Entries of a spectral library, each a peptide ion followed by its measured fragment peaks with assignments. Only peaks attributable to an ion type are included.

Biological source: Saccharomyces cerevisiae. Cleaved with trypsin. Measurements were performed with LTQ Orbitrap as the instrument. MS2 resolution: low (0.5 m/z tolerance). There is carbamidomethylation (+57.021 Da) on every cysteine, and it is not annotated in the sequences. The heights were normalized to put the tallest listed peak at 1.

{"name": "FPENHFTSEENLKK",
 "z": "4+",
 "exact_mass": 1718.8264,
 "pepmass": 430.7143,
 "msms": {"625.4": [0.04, "b(5)"], "525.2": [1.00, "y(13)+++ or b(13)+++"], "502.3": [0.03, "y(4)"], "474.8": [0.10, "y(8)++"]}}
Estimated confidence: firm

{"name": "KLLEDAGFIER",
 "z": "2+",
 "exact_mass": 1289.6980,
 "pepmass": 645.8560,
 "msms": {"1163.7": [0.33, "y(10) 13C"], "1162.7": [0.64, "y(10)"], "1050.5": [0.49, "y(9) 13C"], "1049.5": [1.00, "y(9)"], "937.5": [0.19, "y(8) 13C"], "936.6": [0.48, "y(8)"], "808.5": [0.19, "y(7) 13C"], "807.5": [0.52, "y(7)"], "693.5": [0.31, "y(6) 13C"], "692.5": [0.79, "y(6)"], "636.9": [0.33, "precursor-H2O++"], "622.6": [0.07, "y(5) 13C"], "621.5": [0.38, "y(5)"], "600.3": [0.08, "b(5) 13C"], "599.3": [0.27, "b(5)"], "581.5": [0.09, "b(5)-H2O"], "565.4": [0.13, "y(4) 13C"], "564.3": [0.60, "y(4)"], "484.5": [0.07, "b(4)"], "466.4": [0.08, "b(4)-H2O"], "417.3": [0.07, "y(3)"], "242.2": [0.07, "b(2)"]}}
Estimated confidence: firm